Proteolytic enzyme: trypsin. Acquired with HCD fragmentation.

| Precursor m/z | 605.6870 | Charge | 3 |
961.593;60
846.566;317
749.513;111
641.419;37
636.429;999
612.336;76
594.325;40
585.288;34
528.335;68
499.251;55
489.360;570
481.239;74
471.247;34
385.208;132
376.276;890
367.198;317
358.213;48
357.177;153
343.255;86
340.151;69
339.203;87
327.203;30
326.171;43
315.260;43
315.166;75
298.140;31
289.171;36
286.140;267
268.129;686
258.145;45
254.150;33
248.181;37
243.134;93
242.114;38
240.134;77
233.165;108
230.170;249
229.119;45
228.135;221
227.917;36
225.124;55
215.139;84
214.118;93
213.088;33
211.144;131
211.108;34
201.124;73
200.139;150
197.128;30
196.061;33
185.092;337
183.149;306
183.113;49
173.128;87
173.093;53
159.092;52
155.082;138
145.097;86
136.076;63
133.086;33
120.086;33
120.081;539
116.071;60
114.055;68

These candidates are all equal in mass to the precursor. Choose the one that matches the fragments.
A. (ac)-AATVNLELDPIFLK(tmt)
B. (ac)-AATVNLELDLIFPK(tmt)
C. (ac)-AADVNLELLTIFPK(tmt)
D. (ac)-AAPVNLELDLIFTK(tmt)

(ac)-AATVNLELDPIFLK(tmt) (A). Matched ions (b and y): 12 for A, 9 for B, 3 for C and 3 for D.

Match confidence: 99%
Assignments: 376.28 [y1 +K(tmt)], 489.36 [y2 +L], 636.43 [y3 +F], 749.51 [y4 +I], 846.57 [y5 +P], 961.59 [y6 +D], 114.06 [b1 +(ac)-A], 185.09 [b2 +A], 286.14 [b3 +T], 385.21 [b4 +V], 499.25 [b5 +N], 612.34 [b6 +L], 268.13 [b3-H2O], 367.20 [b4-H2O], 481.24 [b5-H2O], 594.33 [b6-H2O], 258.15 [a3], 145.10 [int. AT-CO], 155.08 [int. AT-H2O], 173.09 [int. AT], 173.13 [int. TV-CO], 183.11 [int. TV-H2O], 183.15 [int. PI-CO], 200.14 [int. NL-CO], 201.12 [int. TV], 211.14 [int. PI], 213.09 [int. DP], 214.12 [int. VN], 215.14 [int. LE-CO], 225.12 [int. LE-H2O], 228.14 [int. NL], 229.12 [int. LD], 243.13 [int. LE], 315.17 [int. TVN], 326.17 [int. LDP], 327.20 [int. VNL], 357.18 [int. NLE], 358.21 [int. PIF], 471.25 [int. LELD], 120.08 [immonium F], 230.17 [tag ion]